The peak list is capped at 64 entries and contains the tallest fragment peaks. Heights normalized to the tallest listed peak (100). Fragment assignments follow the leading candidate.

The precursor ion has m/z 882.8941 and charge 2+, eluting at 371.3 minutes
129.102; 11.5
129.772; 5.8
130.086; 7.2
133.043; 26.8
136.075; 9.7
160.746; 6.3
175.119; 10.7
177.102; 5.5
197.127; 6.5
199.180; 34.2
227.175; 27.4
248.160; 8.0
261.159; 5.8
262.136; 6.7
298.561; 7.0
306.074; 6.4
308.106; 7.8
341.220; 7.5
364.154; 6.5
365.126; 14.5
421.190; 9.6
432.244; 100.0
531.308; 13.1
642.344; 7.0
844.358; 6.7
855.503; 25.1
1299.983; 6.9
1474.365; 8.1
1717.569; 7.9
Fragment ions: 129.102 y1-H2O+, 130.086 y1-NH3+, 133.043 imm C(cam), 177.102 a2+, 262.136 y2+, 365.126 b3+, 421.190 int(C[+57.0215]FL), 432.244 y4+
Assignment: GFC[+57.0215]FLSFDTEEAVDK
Confidence: tentative, 60%
Alternatives: none
Observed mass: 1763.774 Da

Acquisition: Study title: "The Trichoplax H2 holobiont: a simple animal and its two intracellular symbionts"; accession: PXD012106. The sample was sourced from Trichoplax sp. H2. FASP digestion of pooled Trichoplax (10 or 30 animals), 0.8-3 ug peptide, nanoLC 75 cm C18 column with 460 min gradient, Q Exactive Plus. Recorded for this sample: material: whole animals. Peptides were produced with trypsin as the protease. The experiment used HCD for fragmentation.